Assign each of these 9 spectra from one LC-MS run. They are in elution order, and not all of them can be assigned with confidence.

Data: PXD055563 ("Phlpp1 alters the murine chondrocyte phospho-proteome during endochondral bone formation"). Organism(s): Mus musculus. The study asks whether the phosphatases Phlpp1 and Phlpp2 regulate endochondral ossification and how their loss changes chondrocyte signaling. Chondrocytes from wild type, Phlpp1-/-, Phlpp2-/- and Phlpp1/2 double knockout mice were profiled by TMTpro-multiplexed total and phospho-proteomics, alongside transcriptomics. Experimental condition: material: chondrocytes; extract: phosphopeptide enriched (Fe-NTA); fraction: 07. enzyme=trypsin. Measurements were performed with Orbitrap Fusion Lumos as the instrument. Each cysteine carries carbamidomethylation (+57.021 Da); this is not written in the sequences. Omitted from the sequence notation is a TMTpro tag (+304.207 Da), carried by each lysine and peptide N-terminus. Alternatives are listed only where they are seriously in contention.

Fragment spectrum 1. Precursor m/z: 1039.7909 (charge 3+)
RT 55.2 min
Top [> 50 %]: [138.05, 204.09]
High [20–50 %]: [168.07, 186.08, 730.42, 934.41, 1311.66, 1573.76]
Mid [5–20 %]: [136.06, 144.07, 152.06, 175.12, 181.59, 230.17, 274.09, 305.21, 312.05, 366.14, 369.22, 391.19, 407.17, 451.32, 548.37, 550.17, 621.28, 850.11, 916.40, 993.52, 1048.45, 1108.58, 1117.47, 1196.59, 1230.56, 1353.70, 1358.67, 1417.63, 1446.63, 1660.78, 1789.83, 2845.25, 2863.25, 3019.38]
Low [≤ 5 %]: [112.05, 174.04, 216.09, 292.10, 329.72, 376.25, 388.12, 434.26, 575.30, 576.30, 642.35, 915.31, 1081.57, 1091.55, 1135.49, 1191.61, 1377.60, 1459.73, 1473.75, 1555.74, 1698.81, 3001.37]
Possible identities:
1. RGPN[+0.9840]Y[+79.9663]TSGYGTNSELSNPSETESER: leaning
2. RGPNYTSGYGTNSELS[+79.9663]NPSETESER at M+1: doubtful
Assigned peaks under the best match: 175.12: y1 | 391.19: y3 | 621.28: y5 | 934.41: y8 | 1048.45: y9 | 1135.49: y10 | 730.42: b4 | 916.40: y8-H2O | 1117.47: y10-H2O | 1230.56: y11-H2O | 1446.63: y13-H2O | 305.21: tag ion

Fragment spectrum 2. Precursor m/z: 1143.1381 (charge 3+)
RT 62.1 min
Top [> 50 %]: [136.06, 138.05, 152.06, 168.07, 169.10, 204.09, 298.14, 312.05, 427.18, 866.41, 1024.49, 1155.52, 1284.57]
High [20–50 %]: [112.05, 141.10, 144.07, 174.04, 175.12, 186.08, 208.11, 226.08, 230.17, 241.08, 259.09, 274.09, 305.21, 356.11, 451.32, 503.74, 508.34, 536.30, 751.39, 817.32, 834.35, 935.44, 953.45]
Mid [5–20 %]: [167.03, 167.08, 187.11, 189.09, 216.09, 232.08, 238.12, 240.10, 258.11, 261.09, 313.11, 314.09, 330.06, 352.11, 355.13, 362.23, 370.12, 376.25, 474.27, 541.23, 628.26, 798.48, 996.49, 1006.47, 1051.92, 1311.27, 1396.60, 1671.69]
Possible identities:
1. GSSSQDSAMEEEEQGGGSSS[+79.9663]PALPAEENSTS at M+1: tentative
2. GSSSQDSAMEEEEQGGGS[+79.9663]SSPALPAEENSTS at M+1: doubtful
3. GSSSQDSAMEEEEQGGGSS[+79.9663]SPALPAEENSTS at M+1: doubtful
The fragments leave the site open.
Assigned peaks under the best match: 834.35: y8 | 362.23: b1 | 536.30: b3 | 751.39: b5 | 866.41: b6 | 953.45: b7 | 1024.49: b8 | 1155.52: b9 | 1284.57: b10 | 1671.69: b13 | 189.09: y2-H2O | 817.32: y8-NH3 | 935.44: b7-H2O | 1006.47: b8-H2O | 996.49: a8 | 298.14: internal PAE | 427.18: internal PAEE | 541.23: internal PAEEN | 628.26: internal PAEENS | 305.21: tag ion

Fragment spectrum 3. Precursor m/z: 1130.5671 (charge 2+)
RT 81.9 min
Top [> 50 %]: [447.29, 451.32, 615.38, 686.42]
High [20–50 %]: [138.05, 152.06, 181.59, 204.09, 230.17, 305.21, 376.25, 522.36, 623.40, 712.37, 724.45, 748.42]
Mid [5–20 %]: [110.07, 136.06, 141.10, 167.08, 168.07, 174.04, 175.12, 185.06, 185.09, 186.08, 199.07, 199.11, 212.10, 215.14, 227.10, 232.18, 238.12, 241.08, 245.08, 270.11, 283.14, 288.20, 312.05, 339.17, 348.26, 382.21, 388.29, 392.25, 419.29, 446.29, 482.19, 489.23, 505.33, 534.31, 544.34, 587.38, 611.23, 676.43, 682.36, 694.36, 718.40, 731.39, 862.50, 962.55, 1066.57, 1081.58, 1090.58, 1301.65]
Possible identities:
1. SIQDLTVTGTEPGQVSS[+79.9663]R at M+1: doubtful
2. SIQDLTVTGTEPGQVS[+79.9663]SR at M+1: doubtful
The fragments leave the site open.
Assigned peaks under the best match: 175.12: y1 | 392.25: b1 | 505.33: b2 | 748.42: b4 | 962.55: b6 | 712.37: y7-H3PO4 | 615.38: b3-H2O | 731.39: b4-NH3 | 305.21: tag ion

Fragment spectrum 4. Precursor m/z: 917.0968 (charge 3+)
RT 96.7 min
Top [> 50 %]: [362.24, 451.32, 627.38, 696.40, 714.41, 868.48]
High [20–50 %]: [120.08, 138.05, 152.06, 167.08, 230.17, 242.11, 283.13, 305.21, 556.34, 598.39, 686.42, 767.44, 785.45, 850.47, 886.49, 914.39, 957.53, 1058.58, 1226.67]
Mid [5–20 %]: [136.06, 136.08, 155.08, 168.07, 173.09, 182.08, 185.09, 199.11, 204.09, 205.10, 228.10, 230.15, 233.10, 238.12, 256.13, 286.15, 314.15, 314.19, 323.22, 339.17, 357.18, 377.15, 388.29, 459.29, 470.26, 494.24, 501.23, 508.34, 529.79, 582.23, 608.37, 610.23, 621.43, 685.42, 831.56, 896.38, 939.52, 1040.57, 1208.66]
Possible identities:
1. GPPASATATPAPTS[+79.9663]PFPSATGSMTY: fairly confident
2. GPPASATATPAPT[+79.9663]SPFPSATGSMTY: doubtful
The fragments leave the site open.
Assigned peaks under the best match: 182.08: y1 | 283.13: y2 | 914.39: y9 | 362.24: b1 | 459.29: b2 | 556.34: b3 | 627.38: b4 | 714.41: b5 | 785.45: b6 | 886.49: b7 | 957.53: b8 | 1058.58: b9 | 1226.67: b11 | 896.38: y9-H2O | 696.40: b5-H2O | 767.44: b6-H2O | 868.48: b7-H2O | 939.52: b8-H2O | 1040.57: b9-H2O | 1208.66: b11-H2O | 155.08: internal AT-H2O | 167.08: internal PS-H2O | 173.09: internal AT | 185.09: internal PS | 199.11: internal TP | 205.10: internal MT-CO | 233.10: internal MT | 238.12: internal PAS-H2O | 256.13: internal PAS | 357.18: internal PSAT | 377.15: internal TGSM | 501.23: internal PSATGS | 610.23: internal PTS[+79.9663]PF | 120.08: imm(F) | 136.08: imm(Y) | 305.21: tag ion

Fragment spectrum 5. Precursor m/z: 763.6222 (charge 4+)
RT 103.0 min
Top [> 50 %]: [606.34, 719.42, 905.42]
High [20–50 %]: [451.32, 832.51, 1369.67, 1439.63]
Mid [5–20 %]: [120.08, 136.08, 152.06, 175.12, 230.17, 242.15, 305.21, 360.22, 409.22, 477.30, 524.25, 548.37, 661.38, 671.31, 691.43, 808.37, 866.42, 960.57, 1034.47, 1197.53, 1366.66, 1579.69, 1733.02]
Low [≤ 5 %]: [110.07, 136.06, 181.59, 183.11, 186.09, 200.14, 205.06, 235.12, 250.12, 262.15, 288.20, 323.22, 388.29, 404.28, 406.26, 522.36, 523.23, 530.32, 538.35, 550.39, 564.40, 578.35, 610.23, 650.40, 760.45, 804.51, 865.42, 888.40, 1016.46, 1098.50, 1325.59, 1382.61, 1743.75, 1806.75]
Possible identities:
1. TAELLQVANYGM[+15.9949]GGQYEPHFDFSR at M+1: confident
Assigned peaks: 175.12: y1 | 262.15: y2 | 409.22: y3 | 524.25: y4 | 671.31: y5 | 808.37: y6 | 905.42: y7 | 1034.47: y8 | 1197.53: y9 | 1325.59: y10 | 1382.61: y11 | 1439.63: y12 | 1806.75: y15 | 406.26: b1 | 477.30: b2 | 606.34: b3 | 719.42: b4 | 832.51: b5 | 960.57: b6 | 888.40: y7-NH3 | 1016.46: y8-H2O | 1579.69: y14-CH4SO | 578.35: a3 | 691.43: a4 | 804.51: a5 | 186.09: internal AN | 205.06: internal GM[+15.9949] | 235.12: internal PH | 242.15: internal LQ | 110.07: imm(H) | 120.08: imm(F) | 136.08: imm(Y) | 305.21: tag ion

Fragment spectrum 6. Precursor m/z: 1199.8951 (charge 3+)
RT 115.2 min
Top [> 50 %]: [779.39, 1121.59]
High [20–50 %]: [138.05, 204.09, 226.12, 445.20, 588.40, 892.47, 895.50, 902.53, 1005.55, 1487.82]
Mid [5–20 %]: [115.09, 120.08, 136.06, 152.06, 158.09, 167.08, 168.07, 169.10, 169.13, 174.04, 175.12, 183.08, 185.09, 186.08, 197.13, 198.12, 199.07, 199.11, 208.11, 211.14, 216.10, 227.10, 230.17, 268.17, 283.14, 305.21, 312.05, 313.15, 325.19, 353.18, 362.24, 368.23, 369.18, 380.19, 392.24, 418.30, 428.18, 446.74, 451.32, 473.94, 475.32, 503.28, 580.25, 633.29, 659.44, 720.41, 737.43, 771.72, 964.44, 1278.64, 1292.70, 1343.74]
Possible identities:
1. SSANDLLASDIFASEPPGQMS[+79.9663]PTGQPAVPQSN: tentative
Assigned peaks: 445.20: y4 | 392.24: b1 | 779.39: b5 | 892.47: b6 | 1005.55: b7 | 1278.64: b10 | 428.18: y4-NH3 | 120.08: imm(F) | 305.21: tag ion

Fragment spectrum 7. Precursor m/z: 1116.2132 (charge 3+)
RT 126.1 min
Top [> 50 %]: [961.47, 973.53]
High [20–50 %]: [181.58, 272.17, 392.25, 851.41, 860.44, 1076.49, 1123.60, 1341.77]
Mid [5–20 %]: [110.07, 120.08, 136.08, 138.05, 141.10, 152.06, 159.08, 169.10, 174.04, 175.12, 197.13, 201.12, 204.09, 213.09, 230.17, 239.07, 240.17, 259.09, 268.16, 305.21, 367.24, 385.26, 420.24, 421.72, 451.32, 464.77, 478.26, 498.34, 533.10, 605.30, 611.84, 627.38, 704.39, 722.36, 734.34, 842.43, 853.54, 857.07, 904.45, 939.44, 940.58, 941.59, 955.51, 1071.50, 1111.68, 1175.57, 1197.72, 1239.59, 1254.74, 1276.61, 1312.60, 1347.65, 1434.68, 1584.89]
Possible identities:
1. DSSQESQSGTVSDAELSCSGISSLEILPR at M+3: fairly confident
Assigned peaks: 175.12: y1 | 272.17: y2 | 385.26: y3 | 498.34: y4 | 627.38: y5 | 420.24: b1 | 722.36: b4 | 851.41: b5 | 392.25: a1 | 305.21: tag ion

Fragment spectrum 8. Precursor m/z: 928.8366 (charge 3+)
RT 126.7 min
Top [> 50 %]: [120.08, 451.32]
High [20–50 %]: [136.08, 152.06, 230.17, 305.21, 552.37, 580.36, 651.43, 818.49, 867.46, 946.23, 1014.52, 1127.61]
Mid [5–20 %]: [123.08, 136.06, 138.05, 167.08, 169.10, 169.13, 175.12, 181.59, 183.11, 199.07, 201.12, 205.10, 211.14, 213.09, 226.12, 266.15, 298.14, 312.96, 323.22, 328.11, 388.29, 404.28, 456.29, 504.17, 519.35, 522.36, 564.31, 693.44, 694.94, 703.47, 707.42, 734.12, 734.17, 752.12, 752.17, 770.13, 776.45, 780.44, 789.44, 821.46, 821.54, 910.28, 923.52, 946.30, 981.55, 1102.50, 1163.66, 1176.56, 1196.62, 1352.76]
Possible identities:
1. TLTSCFLSCVVCVEGIVTK at M+3: confident
Assigned peaks: 451.32: y1 | 552.37: y2 | 651.43: y3 | 821.54: y5 | 519.35: b2 | 707.42: b4 | 867.46: b5 | 1014.52: b6 | 1127.61: b7 | 1196.62: b8-H2O | 120.08: imm(F) | 305.21: tag ion

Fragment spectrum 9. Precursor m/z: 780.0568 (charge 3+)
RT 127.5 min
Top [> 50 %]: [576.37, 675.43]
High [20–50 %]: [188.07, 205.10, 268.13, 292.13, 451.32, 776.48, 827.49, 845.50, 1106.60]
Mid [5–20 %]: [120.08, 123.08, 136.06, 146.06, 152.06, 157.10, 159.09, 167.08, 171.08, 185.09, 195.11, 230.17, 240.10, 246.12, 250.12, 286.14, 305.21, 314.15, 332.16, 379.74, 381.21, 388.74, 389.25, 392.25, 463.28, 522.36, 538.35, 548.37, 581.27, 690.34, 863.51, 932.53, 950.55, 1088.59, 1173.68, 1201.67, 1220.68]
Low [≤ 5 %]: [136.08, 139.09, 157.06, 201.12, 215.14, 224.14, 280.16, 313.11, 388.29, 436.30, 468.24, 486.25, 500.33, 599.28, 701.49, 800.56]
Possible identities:
1. SALVTSSSSLPS[+79.9663]FPSTLSW: tentative
2. SALVTSSSS[+79.9663]LPSFPSTLSW: doubtful
3. SALVTSSS[+79.9663]SLPSFPSTLSW: doubtful
The fragments leave the site open.
Assigned peaks under the best match: 205.10: y1 | 292.13: y2 | 690.34: y6 | 392.25: b1 | 463.28: b2 | 576.37: b3 | 675.43: b4 | 776.48: b5 | 863.51: b6 | 950.55: b7 | 845.50: b6-H2O | 932.53: b7-H2O | 1106.60: b9-H2O | 548.37: a3 | 157.10: internal PS-CO | 167.08: internal PS-H2O | 185.09: internal PS | 201.12: internal VT | 215.14: internal TL | 268.13: internal PST-H2O | 286.14: internal PST | 314.15: internal FPS-H2O | 332.16: internal FPS | 486.25: internal PSTLS | 120.08: imm(F) | 159.09: imm(W) | 305.21: tag ion